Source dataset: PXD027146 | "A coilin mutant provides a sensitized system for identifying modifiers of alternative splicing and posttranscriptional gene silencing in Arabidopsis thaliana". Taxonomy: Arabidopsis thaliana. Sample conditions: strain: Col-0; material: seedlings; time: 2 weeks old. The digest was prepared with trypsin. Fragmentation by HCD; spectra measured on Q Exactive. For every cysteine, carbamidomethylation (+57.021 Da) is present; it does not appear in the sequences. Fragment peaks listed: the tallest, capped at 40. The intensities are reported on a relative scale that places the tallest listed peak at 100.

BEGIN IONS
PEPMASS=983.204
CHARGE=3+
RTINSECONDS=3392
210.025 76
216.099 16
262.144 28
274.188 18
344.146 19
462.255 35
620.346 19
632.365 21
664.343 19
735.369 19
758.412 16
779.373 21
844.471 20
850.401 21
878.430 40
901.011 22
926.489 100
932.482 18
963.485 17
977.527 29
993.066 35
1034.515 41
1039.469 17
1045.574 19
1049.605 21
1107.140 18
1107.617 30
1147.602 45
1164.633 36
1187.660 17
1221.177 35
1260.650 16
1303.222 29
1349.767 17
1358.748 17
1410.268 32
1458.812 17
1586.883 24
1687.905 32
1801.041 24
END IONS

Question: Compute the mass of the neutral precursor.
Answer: Evaluating 3 × (m/z − 1.00728) gives 2946.590 Da.

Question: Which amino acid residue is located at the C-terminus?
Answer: K (lysine).

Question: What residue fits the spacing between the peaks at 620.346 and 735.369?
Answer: With a residue mass of 115.027, aspartate (D) matches the gap of 115.023.

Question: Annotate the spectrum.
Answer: {"y2 +DK": 262.144, "y4 +SL": 462.255, "y6 +GL": 632.365, "y13": 1458.812, "y15 +GA": 1586.883, "y16 +T": 1687.905, "y16 2+": 844.471, "y17 +L": 1801.041, "y17 2+": 901.011, "y19 2+ +AI": 993.066, "y20 2+ +I": 1049.605, "y21 2+ +D": 1107.140, "y22 2+ +D": 1164.633, "y23 2+ +L": 1221.177, "y26 2+ +SQY": 1410.268, "b5": 620.346, "b6 +D": 735.369, "b7 +D": 850.401, "b8 +I": 963.485, "b9 +A": 1034.515, "b10 +I": 1147.602, "prec-NH3 3+": 977.527, "internal SQ": 216.099, "internal LDD": 344.146}

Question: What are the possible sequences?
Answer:
* KSQYLDDIAILTGATVIREEVGLSLDK 99%

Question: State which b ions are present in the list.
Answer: b5, b6, b7, b8, b9 and b10.

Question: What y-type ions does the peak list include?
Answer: y2, y4, y6, y13, y15, y16, y17, y19, y20, y21, y22, y23 and y26.